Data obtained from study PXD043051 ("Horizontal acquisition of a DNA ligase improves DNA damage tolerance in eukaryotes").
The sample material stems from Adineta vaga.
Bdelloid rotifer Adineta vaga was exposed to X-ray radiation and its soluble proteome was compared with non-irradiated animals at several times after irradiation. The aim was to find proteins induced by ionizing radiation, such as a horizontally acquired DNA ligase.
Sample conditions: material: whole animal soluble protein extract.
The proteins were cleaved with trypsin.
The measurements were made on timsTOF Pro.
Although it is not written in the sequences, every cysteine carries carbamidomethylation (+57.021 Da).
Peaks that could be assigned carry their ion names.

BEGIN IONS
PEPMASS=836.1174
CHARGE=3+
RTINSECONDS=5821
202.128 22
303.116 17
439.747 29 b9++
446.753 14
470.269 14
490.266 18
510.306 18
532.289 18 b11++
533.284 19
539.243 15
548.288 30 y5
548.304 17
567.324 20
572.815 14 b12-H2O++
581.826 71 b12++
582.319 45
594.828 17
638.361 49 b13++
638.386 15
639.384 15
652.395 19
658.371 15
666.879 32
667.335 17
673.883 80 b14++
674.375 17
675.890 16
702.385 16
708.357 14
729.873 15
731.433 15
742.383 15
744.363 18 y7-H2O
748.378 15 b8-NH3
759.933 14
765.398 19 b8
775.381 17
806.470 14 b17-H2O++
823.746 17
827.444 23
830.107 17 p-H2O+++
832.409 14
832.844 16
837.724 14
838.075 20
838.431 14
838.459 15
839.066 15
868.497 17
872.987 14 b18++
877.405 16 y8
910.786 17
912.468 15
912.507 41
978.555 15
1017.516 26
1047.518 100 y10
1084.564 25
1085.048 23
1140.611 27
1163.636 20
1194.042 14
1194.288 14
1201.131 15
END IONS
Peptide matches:
  GRPSPAQALANVIALGLDDVAACVK | 0.90
PTMs: only the fixed ones | Elemental formula: C108H184N32O34S | Calculated mass: 2505.3373 Da | Matched intensity: 36% | Backbone bonds with an ion: 10 of 24 | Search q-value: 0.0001